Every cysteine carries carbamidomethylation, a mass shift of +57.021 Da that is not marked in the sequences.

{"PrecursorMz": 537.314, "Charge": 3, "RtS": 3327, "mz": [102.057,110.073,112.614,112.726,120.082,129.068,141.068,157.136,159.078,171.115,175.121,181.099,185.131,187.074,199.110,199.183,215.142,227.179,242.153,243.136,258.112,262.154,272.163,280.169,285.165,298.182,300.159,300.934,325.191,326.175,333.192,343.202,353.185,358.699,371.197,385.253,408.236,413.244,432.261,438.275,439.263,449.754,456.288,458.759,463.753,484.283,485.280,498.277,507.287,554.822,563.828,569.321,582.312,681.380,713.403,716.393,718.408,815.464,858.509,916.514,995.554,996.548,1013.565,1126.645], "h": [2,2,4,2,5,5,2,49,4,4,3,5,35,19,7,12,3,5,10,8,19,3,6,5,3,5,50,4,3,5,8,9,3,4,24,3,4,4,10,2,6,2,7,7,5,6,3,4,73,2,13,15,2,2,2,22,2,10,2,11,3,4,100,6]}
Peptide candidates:
  IAGELLPTVFHVASR (confidence 0.99)
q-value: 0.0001
Neutral mass: 1608.920 Da
Order not shown by the fragments: I1-A2
Fragment annotation: {"175.121": "y1", "262.154": "y2", "333.192": "y3", "432.261": "y4", "569.321": "y5", "285.165": "y5++", "716.393": "y6", "358.699": "y6++", "815.464": "y7", "408.236": "y7++", "916.514": "y8", "458.759": "y8++", "1013.565": "y9", "507.287": "y9++", "1126.645": "y10", "563.828": "y10++", "713.403": "y13++", "185.131": "b2", "242.153": "b3", "371.197": "b4", "484.283": "b5", "718.408": "b14++", "449.754": "y8-H2O++", "995.554": "y9-H2O", "498.277": "y9-H2O++", "554.822": "y10-H2O++", "353.185": "b4-H2O", "157.136": "a2", "343.202": "a4", "456.288": "a5", "129.068": "internal AG", "141.068": "internal AS-H2O", "159.078": "internal AS", "171.115": "internal VA", "181.099": "internal PT-H2O", "187.074": "internal GE", "199.110": "internal PT", "199.183": "internal LL-CO", "215.142": "internal EL-CO", "227.179": "internal LL", "243.136": "internal EL", "258.112": "internal AGE", "280.169": "internal PTV-H2O", "298.182": "internal PTV", "300.159": "internal GEL", "413.244": "internal GELL", "582.312": "internal PTVFH", "681.380": "internal PTVFHV", "102.057": "E immonium", "110.073": "H immonium", "120.082": "F immonium"}

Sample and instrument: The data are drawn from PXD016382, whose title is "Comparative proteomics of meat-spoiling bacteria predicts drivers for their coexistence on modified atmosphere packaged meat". Experimental condition: material: bacterial cells; medium: meat simulation medium; time: exponential growth phase. The peptides result from digestion with trypsin. Instrument used: Q Exactive HF-X. Fragmentation used: HCD.